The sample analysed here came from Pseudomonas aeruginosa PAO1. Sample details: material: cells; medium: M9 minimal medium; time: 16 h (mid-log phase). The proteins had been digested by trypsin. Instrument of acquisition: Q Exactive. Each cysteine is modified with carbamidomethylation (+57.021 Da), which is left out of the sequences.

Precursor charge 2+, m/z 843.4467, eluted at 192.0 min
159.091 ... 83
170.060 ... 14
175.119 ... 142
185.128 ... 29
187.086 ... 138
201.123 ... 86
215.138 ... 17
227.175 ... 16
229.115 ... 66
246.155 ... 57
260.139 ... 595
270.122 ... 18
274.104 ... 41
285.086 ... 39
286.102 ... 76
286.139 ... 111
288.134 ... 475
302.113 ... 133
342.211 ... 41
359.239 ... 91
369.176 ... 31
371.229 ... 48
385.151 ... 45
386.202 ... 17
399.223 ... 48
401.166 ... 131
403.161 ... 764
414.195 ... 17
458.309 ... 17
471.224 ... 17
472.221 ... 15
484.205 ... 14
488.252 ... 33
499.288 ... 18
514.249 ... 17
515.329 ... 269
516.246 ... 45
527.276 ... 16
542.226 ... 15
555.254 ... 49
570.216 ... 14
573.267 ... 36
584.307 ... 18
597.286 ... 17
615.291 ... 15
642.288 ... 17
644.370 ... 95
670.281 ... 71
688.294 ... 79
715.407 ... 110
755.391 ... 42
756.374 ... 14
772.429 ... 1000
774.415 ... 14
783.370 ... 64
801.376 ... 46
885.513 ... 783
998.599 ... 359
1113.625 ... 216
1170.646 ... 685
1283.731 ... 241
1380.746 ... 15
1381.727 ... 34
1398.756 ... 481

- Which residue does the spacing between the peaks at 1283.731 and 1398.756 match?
  The residue mass of aspartate (D) is 115.027, which matches the gap of 115.025.

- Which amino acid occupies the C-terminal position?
  Arginine, i.e. R.

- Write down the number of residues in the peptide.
  It contains 16 residues.

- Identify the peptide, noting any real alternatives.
  TWDLGDIIGAEGVLAR, probability 99%

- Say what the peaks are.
  159.09 (Imm-W); 175.12 (y1); 185.13 (internal LA); 227.18 (internal II); 246.16 (y2); 260.14 (a2); 270.12 (b2-H2O); 286.14 (internal DLG); 288.13 (b2); 302.11 (internal WD); 342.21 (y3-NH3); 359.24 (y3); 385.15 (b3-H2O); 399.22 (internal LGDI); 401.17 (internal DLGD); 403.16 (b3); 458.31 (y4); 472.22 (internal WDLG); 488.25 (a4); 515.33 (y5); 516.25 (b4); 555.25 (b5-H2O); 573.27 (b5); 644.37 (y6); 670.28 (b6-H2O); 688.29 (b6); 715.41 (y7); 772.43 (y8); 783.37 (b7-H2O); 801.38 (b7); 885.51 (y9); 998.60 (y10); 1113.63 (y11); 1170.65 (y12); 1283.73 (y13); 1380.75 (y14-H2O); 1381.73 (y14-NH3); 1398.76 (y14)

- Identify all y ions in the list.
  y1, y2, y3, y4, y5, y6, y7, y8, y9, y10, y11, y12, y13 and y14.

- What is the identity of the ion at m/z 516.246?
  Identity of m/z 516.246: b4 - the first 4 residues (TWDL), charge 1+.

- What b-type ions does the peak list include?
  b2, b3, b4, b5, b6 and b7.